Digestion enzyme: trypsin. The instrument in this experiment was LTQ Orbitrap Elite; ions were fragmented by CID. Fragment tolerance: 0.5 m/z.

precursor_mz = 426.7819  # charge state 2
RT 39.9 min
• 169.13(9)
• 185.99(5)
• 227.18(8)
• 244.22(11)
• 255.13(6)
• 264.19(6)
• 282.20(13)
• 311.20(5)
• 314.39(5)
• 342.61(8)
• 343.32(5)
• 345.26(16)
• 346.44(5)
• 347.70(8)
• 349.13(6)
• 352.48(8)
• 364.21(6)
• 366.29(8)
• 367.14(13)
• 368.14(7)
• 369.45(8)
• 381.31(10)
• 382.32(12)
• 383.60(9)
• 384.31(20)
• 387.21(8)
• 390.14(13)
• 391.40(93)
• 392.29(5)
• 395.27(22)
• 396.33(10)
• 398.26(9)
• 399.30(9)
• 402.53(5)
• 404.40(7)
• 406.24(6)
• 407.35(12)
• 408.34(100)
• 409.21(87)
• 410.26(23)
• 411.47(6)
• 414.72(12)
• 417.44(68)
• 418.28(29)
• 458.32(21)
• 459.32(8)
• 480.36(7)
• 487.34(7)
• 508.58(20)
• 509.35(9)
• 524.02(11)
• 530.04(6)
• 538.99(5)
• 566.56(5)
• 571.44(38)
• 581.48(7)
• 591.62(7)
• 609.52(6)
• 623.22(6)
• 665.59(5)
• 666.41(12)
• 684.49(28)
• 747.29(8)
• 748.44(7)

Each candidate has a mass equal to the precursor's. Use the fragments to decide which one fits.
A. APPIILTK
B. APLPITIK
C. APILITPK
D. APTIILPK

Answer: C (APILITPK). b and y ions matched to peaks: 4 for A, 6 for B, 12 for C and 7 for D.

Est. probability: 99%
Identified fragments:
169.13	b2
227.18	y2-NH3
244.22	y2
264.19	b3-H2O
282.20	b3
345.26	y3
391.40	y7++
395.27	b4
417.44	precursor-H2O++
458.32	y4
459.32	y4 isotope
480.36	a5
571.44	y5
581.48	a6
609.52	b6
684.49	y6